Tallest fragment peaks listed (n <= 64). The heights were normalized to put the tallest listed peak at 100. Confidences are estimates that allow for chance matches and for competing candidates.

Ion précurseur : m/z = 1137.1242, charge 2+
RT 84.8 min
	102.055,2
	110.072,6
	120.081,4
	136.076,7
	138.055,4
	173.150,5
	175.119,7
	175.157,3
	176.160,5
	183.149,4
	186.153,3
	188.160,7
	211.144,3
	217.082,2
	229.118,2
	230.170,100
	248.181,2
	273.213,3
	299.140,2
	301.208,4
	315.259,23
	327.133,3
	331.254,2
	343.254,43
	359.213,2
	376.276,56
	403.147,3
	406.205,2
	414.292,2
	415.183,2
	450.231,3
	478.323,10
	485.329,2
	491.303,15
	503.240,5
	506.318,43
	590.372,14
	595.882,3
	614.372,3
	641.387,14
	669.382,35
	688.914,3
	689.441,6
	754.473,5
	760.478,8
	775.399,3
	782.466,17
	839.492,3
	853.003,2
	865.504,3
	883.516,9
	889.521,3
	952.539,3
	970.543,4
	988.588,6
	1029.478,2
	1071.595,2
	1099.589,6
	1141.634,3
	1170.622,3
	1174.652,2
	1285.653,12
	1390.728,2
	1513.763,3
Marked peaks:
- 102.06: imm E
- 136.08: imm Y
- 217.08: internal-SE
- 229.12: internal-VE
- 230.17: cleaved tag
- 299.14: internal-YY-CO
- 315.26: a1
- 327.13: internal-YY
- 343.25: b1
- 376.28: y1
- 403.15: internal-SEAD
- 415.18: internal-EADV
- 478.32: a2
- 491.30: y2
- 506.32: b2
- 590.37: y3
- 641.39: a3
- 669.38: b3
- 689.44: y4
- 754.47: a4
- 760.48: y5
- 782.47: b4
- 865.50: b5-H2O
- 883.52: b5
- 889.52: y6
- 952.54: b6-H2O
- 970.54: b6
- 988.59: y7
- 1071.60: a7
- 1099.59: b7
- 1170.62: b8
- 1174.65: y9
- 1285.65: b9
- 1390.73: y11
- 1513.76: b11
Candidate: (tmt)-LYYLTSEADVEAVVDK(tmt)
Certainty: almost certain
PTMs: a TMT 6/10/11-plex tag on the N-terminus and a TMT 6/10/11-plex tag on K16
Formula: C98[13C]8H167N19[15N]2O33
Theoretical neutral mass: 2272.2244 Da
Precursor mass error: +4.1 ppm
Bond coverage: 15 of 15
From protein: AFG1-like ATPase (Afg1l, Q3V384)
Neutral mass: 2272.234 Da
Order not shown by the fragments: none

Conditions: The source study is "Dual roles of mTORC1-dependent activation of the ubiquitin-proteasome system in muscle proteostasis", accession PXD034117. This sample is of Mus musculus origin. Protein digestion was performed with trypsin. Run on Q Exactive HF.